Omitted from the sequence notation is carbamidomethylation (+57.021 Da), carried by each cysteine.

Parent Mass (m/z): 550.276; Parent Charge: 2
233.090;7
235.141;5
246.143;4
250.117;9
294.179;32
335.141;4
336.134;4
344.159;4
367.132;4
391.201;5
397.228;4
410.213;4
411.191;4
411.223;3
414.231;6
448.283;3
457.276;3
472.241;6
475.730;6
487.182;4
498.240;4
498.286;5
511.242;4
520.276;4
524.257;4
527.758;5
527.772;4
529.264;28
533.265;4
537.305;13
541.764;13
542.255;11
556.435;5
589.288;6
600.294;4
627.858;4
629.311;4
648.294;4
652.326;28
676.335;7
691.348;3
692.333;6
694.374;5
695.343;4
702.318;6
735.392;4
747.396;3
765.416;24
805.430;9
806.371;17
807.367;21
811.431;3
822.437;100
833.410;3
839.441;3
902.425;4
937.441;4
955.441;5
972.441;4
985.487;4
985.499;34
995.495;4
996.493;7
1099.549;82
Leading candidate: NYGLDKDFK [99%]
Modifications: none
Chemical formula: C50H74N12O16
Calculated monoisotopic mass: 1098.5346 Da
Explained intensity: 59%
Protein's organism: Flavobacterium johnsoniae
Fragment annotation: 250.117 -> a2, 294.179 -> y2, 335.141 -> b3, 391.201 -> y3-H2O, 472.241 -> int(LDKD), 520.276 -> y4-NH3, 537.305 -> y4, 541.764 -> precursor-NH3^2+, 652.326 -> y5, 691.348 -> b6, 747.396 -> y6-H2O, 765.416 -> y6, 806.371 -> b7, 822.437 -> y7, 985.499 -> y8, 1099.549 -> precursor

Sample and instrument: Taxonomy: Flavobacterium johnsoniae. Recorded for this sample: medium: CYE medium. Digestion was done with trypsin. Acquisition was done on timsTOF Pro.